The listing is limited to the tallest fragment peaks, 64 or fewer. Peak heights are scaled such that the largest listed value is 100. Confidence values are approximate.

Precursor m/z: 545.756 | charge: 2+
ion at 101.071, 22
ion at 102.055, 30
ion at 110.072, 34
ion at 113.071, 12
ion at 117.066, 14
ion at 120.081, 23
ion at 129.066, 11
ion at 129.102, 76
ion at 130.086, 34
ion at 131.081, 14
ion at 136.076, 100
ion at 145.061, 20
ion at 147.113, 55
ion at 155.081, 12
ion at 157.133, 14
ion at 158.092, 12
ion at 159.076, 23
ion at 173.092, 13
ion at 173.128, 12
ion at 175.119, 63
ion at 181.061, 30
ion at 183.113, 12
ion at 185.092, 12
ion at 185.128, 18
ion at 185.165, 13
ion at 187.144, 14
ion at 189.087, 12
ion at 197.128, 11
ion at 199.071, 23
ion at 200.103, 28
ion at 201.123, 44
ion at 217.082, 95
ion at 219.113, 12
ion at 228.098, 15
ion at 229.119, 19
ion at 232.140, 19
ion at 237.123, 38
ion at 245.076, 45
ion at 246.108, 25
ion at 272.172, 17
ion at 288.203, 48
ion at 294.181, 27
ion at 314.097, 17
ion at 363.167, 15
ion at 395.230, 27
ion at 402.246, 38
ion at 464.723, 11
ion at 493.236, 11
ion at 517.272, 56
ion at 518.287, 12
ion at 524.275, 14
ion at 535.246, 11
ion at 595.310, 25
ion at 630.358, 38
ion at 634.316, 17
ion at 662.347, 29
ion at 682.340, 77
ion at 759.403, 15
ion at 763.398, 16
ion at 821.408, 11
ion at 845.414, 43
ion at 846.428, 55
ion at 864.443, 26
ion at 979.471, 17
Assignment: SGTYSAETFK - confident
Modified residues: none; Calculated mass: 1089.4979 Da; Matched intensity: 33%; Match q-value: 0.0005; Protein: rRNA biogenesis protein RRP36 (Dmel\CG8461, Q9VFJ1); Protein positions: 113-122; Observed mass: 1089.497 Da
Labelled peaks: 147.113 -> y1; 294.181 -> y2; 395.230 -> y3; 524.275 -> y4; 595.310 -> y5; 682.340 -> y6; 145.061 -> b2; 246.108 -> b3; 129.102 -> y1-H2O; 130.086 -> y1-NH3; 464.723 -> y8-H2O(2+); 493.236 -> y9-H2O(2+); 228.098 -> b3-H2O; 117.066 -> a2; 102.055 -> E immonium; 120.081 -> F immonium; 136.076 -> Y immonium

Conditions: The sample is from Drosophila melanogaster. The digesting enzyme was trypsin. Fragmentation was carried out by HCD, with Q Exactive as the instrument.